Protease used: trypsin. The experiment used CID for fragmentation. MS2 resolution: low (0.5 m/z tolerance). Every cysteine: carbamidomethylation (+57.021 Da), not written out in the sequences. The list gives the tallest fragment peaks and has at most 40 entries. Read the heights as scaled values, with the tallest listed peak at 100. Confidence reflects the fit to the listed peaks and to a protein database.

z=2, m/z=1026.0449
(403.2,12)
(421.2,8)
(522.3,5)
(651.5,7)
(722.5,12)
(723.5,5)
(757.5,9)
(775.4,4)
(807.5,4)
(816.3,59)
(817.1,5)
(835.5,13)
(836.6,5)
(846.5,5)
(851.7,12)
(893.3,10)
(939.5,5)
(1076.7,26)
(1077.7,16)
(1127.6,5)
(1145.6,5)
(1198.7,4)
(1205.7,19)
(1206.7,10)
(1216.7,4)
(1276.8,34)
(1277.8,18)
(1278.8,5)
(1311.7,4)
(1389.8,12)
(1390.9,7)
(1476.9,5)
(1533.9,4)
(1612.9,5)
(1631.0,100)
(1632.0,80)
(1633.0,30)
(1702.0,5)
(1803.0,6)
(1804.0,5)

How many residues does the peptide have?
Number of residues: 20.

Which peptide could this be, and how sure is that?
TM[Oxidation]TAPGSLAEGLALAEYVLK [99%]

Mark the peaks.
522.3 y_4, 651.5 y_5, 722.5 y_6, 835.5 y_7, 1076.7 y_10, 1205.7 y_11, 1276.8 y_12, 1389.8 y_13, 1476.9 y_14, 1533.9 y_15, 1631.0 y_16, 816.3 y_16++, 1702.0 y_17, 851.7 y_17++, 1803.0 y_18, 421.2 b_4, 775.4 b_8, 846.5 b_9, 1145.6 b_12, 1216.7 b_13, 1612.9 y_16-H2O, 893.3 y_18-H2O++, 403.2 b_4-H2O, 757.5 b_8-H2O, 1127.6 b_12-H2O, 1198.7 b_13-H2O, 1311.7 b_14-H2O, 723.5 y_6 isotope, 836.6 y_7 isotope, 1077.7 y_10 isotope, 1206.7 y_11 isotope, 1277.8 y_12 isotope, 1390.9 y_13 isotope, 1632.0 y_16 isotope, 1804.0 y_18 isotope

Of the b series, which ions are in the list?
b4, b8, b9, b12 and b13.

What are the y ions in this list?
y4, y5, y6, y7, y10, y11, y12, y13, y14, y15, y16, y17 and y18.

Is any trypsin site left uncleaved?
None.

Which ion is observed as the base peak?
The ion observed at m/z 1631.0 is y_16. It represents the last 16 residues (PGSLAEGLALAEYVLK), charge 1+.